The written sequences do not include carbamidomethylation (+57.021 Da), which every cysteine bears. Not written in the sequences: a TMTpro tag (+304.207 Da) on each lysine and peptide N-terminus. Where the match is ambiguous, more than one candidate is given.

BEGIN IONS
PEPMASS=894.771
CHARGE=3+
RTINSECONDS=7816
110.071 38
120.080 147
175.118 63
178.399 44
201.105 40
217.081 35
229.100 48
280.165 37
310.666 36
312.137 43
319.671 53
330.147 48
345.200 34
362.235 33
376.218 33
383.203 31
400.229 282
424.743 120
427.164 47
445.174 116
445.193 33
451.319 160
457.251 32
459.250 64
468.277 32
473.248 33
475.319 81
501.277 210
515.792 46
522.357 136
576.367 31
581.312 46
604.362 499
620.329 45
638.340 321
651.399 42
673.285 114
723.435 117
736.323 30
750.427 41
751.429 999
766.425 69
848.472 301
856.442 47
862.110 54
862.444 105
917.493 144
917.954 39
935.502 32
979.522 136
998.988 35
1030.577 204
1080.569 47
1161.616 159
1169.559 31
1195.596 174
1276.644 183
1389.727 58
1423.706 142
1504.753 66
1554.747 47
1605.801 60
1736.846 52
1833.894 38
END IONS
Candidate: GLEFPMTDLDMLS[Phospho]PIHTPQR [95%] or GLEFPMTDLDMLSPIHT[Phospho]PQR [5%]
The peaks do not settle the modification site.
Modifications: phosphorylation on S13
Calculated monoisotopic mass: 2681.2919 Da
Bonds covered: 14 of 19
Neutral mass: 2681.291 Da
Residues whose order the peaks leave open: P5-M6, L9-D10, L12-S13, P14-I15, P18-Q19
Explained peaks (best match):
| m/z | ion |
|---|---|
| 751.429 | b4 |
| 604.362 | b3 |
| 638.340 | y5 |
| 400.229 | y3 |
| 501.277 | y4 |
| 1030.577 | y9-H3PO4 |
| 1276.644 | y11-H3PO4 |
| 1195.596 | b8 |
| 1161.616 | y10-H3PO4 |
| 120.080 | F immonium |
| 917.493 | y8-H3PO4 |
| 1423.706 | b10 |
| 979.522 | b6 |
| 424.743 | y7²⁺ |
| 723.435 | a4 |
| 445.174 | int PMTD |
| 673.285 | int PMTDLD |
| 862.444 | parent-H3PO4³⁺+i |
| 475.319 | b2 |
| 1504.753 | y13-H3PO4 |
| 459.250 | y8-H3PO4²⁺ |
| 175.118 | y1 |
| 1605.801 | y14-H3PO4 |
| 1389.727 | y12-H3PO4 |
| 862.110 | parent-H3PO4³⁺ |
| 319.671 | y5²⁺ |
| 1736.846 | b13-H3PO4 |
| 229.100 | int PM |
| 330.147 | int PMT |
| 1554.747 | b11 |
| 1080.569 | b7 |
| 581.312 | y10-H3PO4²⁺ |
| 515.792 | y9-H3PO4²⁺ |
| 620.329 | y5-H2O |
| 312.137 | int PMT-H2O |
| 201.105 | int PM-CO |
| 1833.894 | b14-H3PO4 |
| 110.071 | H immonium |
| 310.666 | y5-H2O²⁺ |
| 217.081 | int TD |
| 362.235 | b1 |
| 445.193 | int TDLD |
| 576.367 | a3 |
| 383.203 | y3-NH3 |

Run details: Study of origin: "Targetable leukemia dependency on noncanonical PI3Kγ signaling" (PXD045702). Organism of origin: Homo sapiens. Sample conditions: extract: phosphopeptide enrichment (Fe-NTA). Enzymatic digestion was performed using trypsin. Instrument and fragmentation method: Orbitrap Fusion Lumos, HCD.